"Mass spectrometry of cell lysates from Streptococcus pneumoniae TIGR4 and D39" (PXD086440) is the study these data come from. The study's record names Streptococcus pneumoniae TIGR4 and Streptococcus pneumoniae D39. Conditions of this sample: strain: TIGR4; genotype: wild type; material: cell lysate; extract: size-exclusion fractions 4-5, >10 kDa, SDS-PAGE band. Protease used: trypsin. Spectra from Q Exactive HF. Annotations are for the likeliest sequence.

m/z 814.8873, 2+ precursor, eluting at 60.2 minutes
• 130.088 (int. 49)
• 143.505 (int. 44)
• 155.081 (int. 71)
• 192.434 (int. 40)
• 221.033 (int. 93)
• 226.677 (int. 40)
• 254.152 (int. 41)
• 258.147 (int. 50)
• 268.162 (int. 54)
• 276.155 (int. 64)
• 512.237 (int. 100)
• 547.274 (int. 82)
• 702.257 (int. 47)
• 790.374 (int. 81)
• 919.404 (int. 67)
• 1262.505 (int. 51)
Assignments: 276.155: y2 +EK; 547.274: y5 +GVD; 919.404: y9; 254.152: b3 +VPG; 130.088: y1-NH3; 258.147: y2-H2O; 512.237: int(PGLED)
Proposed peptide: VPGLEDVEAGDGVDEK (90%)
Bond coverage: 4 of 15
From protein: Adhesion lipoprotein (lmb, A0A0H2ZN35)
Location: 120-135
Organism: Streptococcus pneumoniae
Residues whose order the peaks leave open: V1-G3, L4-V7, E8-D11, G12-D14, E15-K16